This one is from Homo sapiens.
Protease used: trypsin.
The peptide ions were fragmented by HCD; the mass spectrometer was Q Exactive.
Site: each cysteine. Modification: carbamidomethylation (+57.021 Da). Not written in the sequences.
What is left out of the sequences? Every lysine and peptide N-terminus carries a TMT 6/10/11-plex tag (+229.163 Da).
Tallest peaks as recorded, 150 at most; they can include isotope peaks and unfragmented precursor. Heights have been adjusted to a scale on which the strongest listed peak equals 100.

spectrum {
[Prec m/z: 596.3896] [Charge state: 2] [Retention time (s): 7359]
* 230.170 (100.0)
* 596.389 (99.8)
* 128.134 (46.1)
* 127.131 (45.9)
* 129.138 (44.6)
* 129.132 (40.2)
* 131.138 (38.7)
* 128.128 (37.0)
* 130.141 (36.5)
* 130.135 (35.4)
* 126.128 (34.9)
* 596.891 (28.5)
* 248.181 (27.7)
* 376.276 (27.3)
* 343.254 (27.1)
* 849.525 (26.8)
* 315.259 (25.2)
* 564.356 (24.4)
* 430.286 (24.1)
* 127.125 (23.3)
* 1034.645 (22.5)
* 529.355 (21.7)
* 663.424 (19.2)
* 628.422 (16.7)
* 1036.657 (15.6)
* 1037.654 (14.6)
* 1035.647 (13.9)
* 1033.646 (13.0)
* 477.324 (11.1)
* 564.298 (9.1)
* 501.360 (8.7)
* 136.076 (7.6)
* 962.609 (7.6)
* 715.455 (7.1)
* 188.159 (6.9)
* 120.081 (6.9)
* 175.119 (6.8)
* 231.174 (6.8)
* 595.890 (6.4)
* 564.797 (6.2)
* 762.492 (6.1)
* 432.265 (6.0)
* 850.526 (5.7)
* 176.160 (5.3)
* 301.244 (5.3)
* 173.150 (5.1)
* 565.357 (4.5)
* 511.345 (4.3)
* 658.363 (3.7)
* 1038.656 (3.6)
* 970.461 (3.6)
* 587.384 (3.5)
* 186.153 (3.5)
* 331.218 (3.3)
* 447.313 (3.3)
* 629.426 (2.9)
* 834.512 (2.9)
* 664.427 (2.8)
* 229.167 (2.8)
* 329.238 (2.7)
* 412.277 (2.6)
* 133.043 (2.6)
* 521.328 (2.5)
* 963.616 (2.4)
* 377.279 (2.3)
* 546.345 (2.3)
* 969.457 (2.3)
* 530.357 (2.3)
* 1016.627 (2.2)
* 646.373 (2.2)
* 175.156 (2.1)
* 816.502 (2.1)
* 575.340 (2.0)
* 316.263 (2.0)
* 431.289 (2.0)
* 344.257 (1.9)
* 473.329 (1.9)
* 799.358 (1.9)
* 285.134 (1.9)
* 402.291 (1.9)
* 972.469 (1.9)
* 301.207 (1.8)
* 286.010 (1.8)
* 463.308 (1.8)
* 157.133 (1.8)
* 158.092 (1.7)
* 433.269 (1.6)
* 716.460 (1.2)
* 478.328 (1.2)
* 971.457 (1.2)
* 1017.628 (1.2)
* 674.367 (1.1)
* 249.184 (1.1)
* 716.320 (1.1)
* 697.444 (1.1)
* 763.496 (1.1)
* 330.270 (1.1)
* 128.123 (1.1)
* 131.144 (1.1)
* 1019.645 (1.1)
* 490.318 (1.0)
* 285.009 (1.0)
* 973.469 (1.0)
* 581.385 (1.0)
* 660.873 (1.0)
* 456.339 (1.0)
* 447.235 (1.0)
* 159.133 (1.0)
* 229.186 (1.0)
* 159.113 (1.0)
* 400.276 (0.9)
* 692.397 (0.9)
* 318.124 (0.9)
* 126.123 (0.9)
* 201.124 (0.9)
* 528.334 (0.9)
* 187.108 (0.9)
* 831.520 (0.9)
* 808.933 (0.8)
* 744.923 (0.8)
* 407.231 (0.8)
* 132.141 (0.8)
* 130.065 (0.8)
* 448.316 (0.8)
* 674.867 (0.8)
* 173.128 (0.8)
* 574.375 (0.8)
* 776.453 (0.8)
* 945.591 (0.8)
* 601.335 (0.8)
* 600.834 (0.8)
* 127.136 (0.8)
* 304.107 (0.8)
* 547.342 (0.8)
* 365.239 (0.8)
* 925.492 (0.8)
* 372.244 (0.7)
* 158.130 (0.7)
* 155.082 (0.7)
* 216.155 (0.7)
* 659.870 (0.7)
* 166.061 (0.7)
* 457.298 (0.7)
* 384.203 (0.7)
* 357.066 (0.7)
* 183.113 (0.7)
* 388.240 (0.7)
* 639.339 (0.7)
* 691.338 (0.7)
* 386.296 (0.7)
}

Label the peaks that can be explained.
ion	m/z
y1 +K	376.28
y2 +T	477.32
y3 +S	564.36
y4 +V	663.42
y5 +V	762.49
y6 +S	849.53
b1 +I	343.25
b2 +S	430.29
b3 +V	529.36
b4 +V	628.42
b5 +S	715.46
b6 +T	816.50
y3-H2O	546.35
y6-H2O	831.52
b2-H2O	412.28
b3-H2O	511.35
b5-H2O	697.44
a1	315.26
a2	402.29
a3	501.36
parent-H2O^2+	587.38
parent^2+	596.39
int SV-CO	159.11
int SV	187.11
intact tag	230.17
tag reporter	126.12
tag reporter	126.13
tag reporter	127.13
tag reporter	127.13
tag reporter	127.14
tag reporter	128.12
tag reporter	128.13
tag reporter	128.13
tag reporter	129.13
tag reporter	129.14
tag reporter	130.14
tag reporter	130.14
tag reporter	131.14
tag reporter	131.14
tag reporter iso1	132.14
intact tag iso1	231.17
a1 iso1	316.26
b1 iso1	344.26
y1 iso1	377.28
b2 iso1	431.29
y2 iso1	478.33
b3 iso1	530.36
y3 iso1	565.36
parent^2+ iso1	596.89
b4 iso1	629.43
y4 iso1	664.43
b5 iso1	716.46
y5 iso1	763.50
y6 iso1	850.53

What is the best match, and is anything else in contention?
1) ISVVSTK | 0.99